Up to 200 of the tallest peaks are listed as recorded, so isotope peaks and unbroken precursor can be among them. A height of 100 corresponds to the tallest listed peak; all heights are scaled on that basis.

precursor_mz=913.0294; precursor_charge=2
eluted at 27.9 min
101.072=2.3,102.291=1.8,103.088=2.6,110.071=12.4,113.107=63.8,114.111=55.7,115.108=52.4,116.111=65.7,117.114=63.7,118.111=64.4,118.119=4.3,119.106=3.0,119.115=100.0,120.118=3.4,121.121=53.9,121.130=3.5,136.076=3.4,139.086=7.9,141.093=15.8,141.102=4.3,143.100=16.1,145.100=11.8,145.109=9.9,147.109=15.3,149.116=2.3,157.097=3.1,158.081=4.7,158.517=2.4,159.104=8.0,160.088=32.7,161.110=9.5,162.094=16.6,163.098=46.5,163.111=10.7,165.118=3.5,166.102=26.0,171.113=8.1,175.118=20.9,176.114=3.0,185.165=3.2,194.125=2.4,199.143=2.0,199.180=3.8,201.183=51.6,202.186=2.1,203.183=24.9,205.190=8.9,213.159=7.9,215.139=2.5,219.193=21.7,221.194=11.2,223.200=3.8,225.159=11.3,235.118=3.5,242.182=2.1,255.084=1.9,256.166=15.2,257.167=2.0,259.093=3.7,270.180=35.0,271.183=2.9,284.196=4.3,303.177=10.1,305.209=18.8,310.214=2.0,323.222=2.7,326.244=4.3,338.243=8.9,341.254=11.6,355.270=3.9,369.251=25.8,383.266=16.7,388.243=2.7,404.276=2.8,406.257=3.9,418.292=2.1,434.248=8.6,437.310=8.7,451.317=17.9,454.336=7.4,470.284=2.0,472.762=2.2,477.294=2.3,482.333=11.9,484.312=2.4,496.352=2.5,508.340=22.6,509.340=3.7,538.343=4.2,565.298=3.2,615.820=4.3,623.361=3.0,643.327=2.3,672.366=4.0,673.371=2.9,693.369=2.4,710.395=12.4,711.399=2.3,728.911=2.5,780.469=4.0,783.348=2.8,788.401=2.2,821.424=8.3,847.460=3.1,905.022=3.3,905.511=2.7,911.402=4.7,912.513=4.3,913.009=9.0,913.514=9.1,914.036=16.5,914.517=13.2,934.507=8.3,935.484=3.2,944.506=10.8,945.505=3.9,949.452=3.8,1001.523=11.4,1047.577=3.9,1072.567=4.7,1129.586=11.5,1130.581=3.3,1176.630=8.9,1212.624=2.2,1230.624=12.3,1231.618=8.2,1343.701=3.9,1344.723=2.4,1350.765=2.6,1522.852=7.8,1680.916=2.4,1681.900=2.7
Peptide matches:
- IGVVLLTGAGPHSDGK(+304.21)	0.99
Monoisotopic mass: 1824.0412 Da
Precursor mass error: +1.7 ppm
Matched intensity: 54%
Bond coverage: 14 of 15
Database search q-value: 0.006
Protein's organism: Microcystis aeruginosa
Ions assigned: immonium H = 110.071 | reporter ion = 113.107 | reporter ion = 114.111 | reporter ion = 115.108 | reporter ion = 116.111 | reporter ion = 117.114 | reporter ion = 118.111 | reporter ion = 118.119 | reporter ion = 119.106 | reporter ion = 119.115 | reporter ion = 120.118 | reporter ion = 121.121 | b2 = 171.113 | a3 = 242.182 | internal-GVV = 256.166 | internal-GVV isotope = 257.167 | b3 = 270.180 | b3 isotope = 271.183 | internal-VLL = 326.244 | a4 = 341.254 | b4 = 369.251 | y1 = 451.317 | a5 = 454.336 | b5 = 482.333 | y2 = 508.340 | y2 isotope = 509.340 | y9^2 = 565.298 | y10^2 = 615.820 | y3 = 623.361 | y11^2 = 672.366 | y4-17 = 693.369 | y4 = 710.395 | y4 isotope = 711.399 | y12^2 = 728.911 | y5 = 847.460 | y6 = 944.506 | y6 isotope = 945.505 | y7 = 1001.523 | y8 = 1072.567 | y9 = 1129.586 | y9 isotope = 1130.581 | y10-18 = 1212.624 | y10 = 1230.624 | y10 isotope = 1231.618 | y11 = 1343.701

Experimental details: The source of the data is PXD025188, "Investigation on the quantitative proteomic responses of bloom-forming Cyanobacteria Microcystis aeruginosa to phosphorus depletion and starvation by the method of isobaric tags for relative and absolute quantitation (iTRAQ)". The sample was sourced from Microcystis aeruginosa. Recorded for this sample: strain: FACHB-905; material: cells; medium: BG-11 with varied phosphorus; time: 7 days; mixed conditions: phosphorus 5.4 mg/L (2 replicates), 0.054 mg/L (3 replicates), 0 mg/L (3 replicates); fraction: SCX fraction 10. Proteolysis: trypsin. Acquisition: HCD on Q Exactive HF.